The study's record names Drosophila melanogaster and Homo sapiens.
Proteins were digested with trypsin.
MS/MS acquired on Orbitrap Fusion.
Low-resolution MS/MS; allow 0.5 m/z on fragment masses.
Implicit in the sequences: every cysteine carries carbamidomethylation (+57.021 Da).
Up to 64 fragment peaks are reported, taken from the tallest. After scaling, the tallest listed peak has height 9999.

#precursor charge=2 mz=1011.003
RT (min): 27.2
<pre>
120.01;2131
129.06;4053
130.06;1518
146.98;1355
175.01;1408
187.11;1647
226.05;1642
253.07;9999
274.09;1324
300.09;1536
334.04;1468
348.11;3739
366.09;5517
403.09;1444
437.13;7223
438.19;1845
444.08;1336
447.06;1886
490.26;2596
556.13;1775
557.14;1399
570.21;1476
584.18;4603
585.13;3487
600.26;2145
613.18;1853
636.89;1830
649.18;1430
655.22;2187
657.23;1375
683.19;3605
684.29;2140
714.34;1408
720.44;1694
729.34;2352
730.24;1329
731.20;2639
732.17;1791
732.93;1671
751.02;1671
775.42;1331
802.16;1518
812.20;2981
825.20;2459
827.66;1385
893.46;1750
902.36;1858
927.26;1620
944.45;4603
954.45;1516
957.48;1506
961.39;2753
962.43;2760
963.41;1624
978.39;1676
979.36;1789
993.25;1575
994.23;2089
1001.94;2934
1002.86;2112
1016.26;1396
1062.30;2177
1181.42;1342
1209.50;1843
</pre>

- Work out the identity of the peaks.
  b2+ = 253.07 | b4+ = 437.13 | b3+ = 366.09 | b5+ = 584.18 | y1-H2O+ = 129.06 | b3-H2O+ = 348.11 | b6+ = 683.19 | b7+ = 812.20 | parent-H2O++ = 1001.94 | y9+ = 961.39 | y7+ = 731.20 | y5+ = 490.26 | a6+ = 655.22 | y10+ = 1062.30 | y6-H2O+ = 600.26 | immonium F = 120.01 | b4+ M+1 = 438.19 | y11+ = 1209.50 | a5+ = 556.13 | y4+ = 403.09 | y7-NH3+ = 714.34 | y1+ = 146.98

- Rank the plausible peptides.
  {"HDIAFVEFTTELQSNAAK": "secure"}